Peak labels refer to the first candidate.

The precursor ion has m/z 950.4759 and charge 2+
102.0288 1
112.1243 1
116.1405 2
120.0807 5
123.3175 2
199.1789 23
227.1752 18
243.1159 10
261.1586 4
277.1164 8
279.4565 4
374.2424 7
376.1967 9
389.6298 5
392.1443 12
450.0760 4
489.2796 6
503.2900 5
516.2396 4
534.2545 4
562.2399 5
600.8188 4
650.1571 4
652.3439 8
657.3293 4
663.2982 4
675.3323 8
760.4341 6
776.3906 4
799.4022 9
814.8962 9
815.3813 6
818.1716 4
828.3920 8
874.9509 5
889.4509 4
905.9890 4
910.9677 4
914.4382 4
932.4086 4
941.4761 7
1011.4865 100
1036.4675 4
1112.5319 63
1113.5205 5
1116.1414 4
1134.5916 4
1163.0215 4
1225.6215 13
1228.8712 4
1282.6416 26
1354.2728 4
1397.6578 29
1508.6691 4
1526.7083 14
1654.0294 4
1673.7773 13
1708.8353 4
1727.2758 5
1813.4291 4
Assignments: 376.1967 = y3; 489.2796 = y4; 652.3439 = y5; 799.4022 = y6; 914.4382 = y7; 1011.4865 = y8; 1112.5319 = y9; 1225.6215 = y10; 1282.6416 = y11; 1397.6578 = y12; 1526.7083 = y13; 1673.7773 = y14; 227.1752 = b2; 374.2424 = b3; 503.2900 = b4; 675.3323 = b6; 889.4509 = b8; 828.3920 = y14-18^2+; 657.3293 = b6-18; 1708.8353 = b15-17; 199.1789 = a2; 941.4761 = precursor-18^2+; 261.1586 = IF internal; 277.1164 = FE internal; 392.1443 = FED internal; 120.0807 = F immonium
Best hit: LIFEDGLTPDFYLSNR
Probability: 99%
Formula: C88H130N20O27 | Error: -2.2 ppm | Intensity explained: 74% | Bond coverage: 12 of 15 | Residues whose order the peaks leave open: S14-R16

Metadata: Sample details: run type: standard. Fragmentation | HCD. The sample consists of synthetic peptides.